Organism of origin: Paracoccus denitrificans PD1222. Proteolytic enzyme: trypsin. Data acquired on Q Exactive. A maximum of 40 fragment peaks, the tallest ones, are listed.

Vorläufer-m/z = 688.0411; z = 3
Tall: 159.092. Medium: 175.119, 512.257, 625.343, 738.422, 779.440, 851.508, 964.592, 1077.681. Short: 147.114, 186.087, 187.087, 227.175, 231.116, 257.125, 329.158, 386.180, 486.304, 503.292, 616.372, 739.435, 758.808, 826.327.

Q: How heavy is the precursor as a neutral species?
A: Neutral mass: 2061.101 Da; formula: (m/z − 1.00728) × 3.

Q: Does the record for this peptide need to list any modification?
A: No modification to report.

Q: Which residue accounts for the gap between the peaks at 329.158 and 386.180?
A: The gap comes to 57.022. The residue that fits is glycine (G), residue mass 57.021.

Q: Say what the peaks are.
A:
159.09,imm(W)
175.12,y1
186.09,int(GGA)
227.18,int(IL)
257.13,int(GGAA)
329.16,b3
386.18,b4
512.26,y4
625.34,y5
738.42,y6
739.44,y13++
851.51,y7
964.59,y8
1077.68,y9

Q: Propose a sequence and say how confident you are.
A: AAWGGAADADVILLLIEAHR
How sure: high
Other possibilities: -

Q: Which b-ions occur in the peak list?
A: b3 and b4.